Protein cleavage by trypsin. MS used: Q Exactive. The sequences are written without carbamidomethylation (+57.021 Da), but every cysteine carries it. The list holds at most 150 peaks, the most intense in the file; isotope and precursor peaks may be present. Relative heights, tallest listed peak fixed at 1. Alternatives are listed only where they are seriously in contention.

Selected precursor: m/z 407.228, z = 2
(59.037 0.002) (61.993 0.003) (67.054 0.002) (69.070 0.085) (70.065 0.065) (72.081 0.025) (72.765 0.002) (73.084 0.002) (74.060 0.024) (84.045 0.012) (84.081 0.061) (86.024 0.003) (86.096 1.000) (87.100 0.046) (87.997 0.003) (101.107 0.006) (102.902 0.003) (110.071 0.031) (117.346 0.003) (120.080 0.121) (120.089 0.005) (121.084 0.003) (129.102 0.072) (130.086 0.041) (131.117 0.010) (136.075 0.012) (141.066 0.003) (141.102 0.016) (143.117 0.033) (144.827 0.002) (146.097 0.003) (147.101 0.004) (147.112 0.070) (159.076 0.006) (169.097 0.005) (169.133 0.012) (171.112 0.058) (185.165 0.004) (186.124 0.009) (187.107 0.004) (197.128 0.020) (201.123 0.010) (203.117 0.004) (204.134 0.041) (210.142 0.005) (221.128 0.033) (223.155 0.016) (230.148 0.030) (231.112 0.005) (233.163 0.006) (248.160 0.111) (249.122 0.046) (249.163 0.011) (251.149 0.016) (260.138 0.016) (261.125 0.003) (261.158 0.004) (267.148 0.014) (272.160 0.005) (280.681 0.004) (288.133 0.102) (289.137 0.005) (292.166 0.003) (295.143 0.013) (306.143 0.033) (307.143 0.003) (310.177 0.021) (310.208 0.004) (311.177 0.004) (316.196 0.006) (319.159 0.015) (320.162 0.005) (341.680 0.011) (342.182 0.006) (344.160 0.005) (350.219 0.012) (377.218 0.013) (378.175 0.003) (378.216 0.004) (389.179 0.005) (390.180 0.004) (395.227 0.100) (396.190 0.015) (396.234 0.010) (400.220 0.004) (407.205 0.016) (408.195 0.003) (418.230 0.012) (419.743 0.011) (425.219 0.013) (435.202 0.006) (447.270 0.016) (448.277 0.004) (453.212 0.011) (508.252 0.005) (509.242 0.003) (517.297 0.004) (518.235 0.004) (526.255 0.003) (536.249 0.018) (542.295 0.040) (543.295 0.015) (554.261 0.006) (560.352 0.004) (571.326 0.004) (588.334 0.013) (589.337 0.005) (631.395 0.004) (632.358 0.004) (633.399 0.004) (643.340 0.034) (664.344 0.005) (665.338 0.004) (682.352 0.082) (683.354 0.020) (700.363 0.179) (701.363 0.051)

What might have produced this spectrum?
IGTFFTK [99%]

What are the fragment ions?
* 74.06 = immonium T
* 84.08 = immonium K-NH3
* 86.10 = immonium L/I
* 87.10 = immonium L/I isotope
* 101.11 = immonium K
* 120.08 = immonium F
* 121.08 = immonium F isotope
* 129.10 = y1-H2O+
* 130.09 = y1-NH3+
* 141.07 = internal-GT-H2O
* 143.12 = a2+
* 147.11 = y1+
* 159.08 = internal-GT
* 171.11 = b2+
* 221.13 = internal-TF-CO
* 230.15 = y2-H2O+
* 231.11 = internal-TF-H2O
* 248.16 = y2+
* 249.12 = internal-TF
* 249.16 = y2+ isotope
* 267.15 = internal-FF-CO
* 272.16 = b3+
* 288.13 = internal-GTF-H2O
* 289.14 = internal-GTF-H2O isotope
* 295.14 = internal-FF
* 306.14 = internal-GTF
* 341.68 = y6-H2O++
* 342.18 = y6-H2O++ isotope
* 377.22 = y3-H2O+
* 395.23 = y3+
* 396.19 = internal-TFF
* 396.23 = y3+ isotope
* 453.21 = internal-GTFF
* 542.30 = y4+
* 543.30 = y4+ isotope
* 643.34 = y5+
* 682.35 = y6-H2O+
* 683.35 = y6-H2O+ isotope
* 700.36 = y6+
* 701.36 = y6+ isotope

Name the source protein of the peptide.
glutamate-5-semialdehyde dehydrogenase (MEDL_37735, A0A8S3SSL5), residues 86 to 92.